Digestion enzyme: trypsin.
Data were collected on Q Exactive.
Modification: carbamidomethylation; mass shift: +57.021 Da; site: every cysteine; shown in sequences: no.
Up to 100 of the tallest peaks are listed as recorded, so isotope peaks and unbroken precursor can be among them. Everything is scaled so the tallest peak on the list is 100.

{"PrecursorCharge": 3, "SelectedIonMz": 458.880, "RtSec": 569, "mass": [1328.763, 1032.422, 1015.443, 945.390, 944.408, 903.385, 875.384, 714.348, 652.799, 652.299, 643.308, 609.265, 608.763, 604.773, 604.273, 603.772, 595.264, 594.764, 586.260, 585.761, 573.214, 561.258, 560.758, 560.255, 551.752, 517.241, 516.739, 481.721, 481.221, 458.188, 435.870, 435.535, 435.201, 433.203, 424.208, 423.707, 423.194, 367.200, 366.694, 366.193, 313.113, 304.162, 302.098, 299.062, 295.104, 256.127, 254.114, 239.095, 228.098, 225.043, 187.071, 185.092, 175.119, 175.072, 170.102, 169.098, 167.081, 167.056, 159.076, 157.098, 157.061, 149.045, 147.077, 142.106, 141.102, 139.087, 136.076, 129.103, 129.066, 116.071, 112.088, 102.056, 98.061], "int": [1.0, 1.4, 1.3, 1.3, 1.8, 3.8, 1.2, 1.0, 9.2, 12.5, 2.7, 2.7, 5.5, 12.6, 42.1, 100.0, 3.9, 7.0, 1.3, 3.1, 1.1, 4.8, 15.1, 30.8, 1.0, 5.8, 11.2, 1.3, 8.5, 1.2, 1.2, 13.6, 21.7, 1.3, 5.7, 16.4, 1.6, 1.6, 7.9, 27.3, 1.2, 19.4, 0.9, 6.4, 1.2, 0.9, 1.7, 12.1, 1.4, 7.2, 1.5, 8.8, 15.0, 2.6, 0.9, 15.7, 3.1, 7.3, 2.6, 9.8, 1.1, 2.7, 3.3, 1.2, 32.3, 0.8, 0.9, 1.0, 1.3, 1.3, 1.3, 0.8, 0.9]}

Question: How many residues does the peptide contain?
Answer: Residue count: 13.

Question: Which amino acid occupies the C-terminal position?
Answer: Arginine (R)

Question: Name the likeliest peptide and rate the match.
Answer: APSSADDAAREER
Confidence: high

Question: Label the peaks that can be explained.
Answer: {"102.056": "immonium E", "112.088": "immonium R-NH3", "141.102": "a2", "142.106": "a2 M+1", "147.077": "internal-SS-CO", "157.061": "internal-SS-H2O", "157.098": "internal-PS-CO", "159.076": "internal-SA", "167.081": "internal-PS-H2O", "169.098": "b2", "170.102": "b2 M+1", "175.072": "internal-SS", "175.119": "y1", "185.092": "internal-PS", "187.071": "internal-AD", "256.127": "b3", "302.098": "internal-ADD", "304.162": "y2", "366.193": "y6++", "366.694": "y6++ M+1", "367.200": "y6++ M+2", "423.707": "y7++", "424.208": "y7++ M+1", "433.203": "y3", "435.201": "y12+++", "435.535": "y12+++ M+1", "435.870": "y12+++ M+2", "458.188": "internal-PSSAD", "481.221": "y8++", "481.721": "y8++ M+1", "516.739": "y9++", "517.241": "y9++ M+1", "560.255": "y10++", "560.758": "y10++ M+1", "561.258": "y10++ M+2", "573.214": "internal-PSSADD", "594.764": "y11-H2O++", "595.264": "y11-H2O++ M+1", "603.772": "y11++", "604.273": "y11++ M+1", "604.773": "y11++ M+2", "652.299": "y12++", "652.799": "y12++ M+1", "714.348": "y6-NH3", "944.408": "y8-NH3", "1015.443": "y9-NH3"}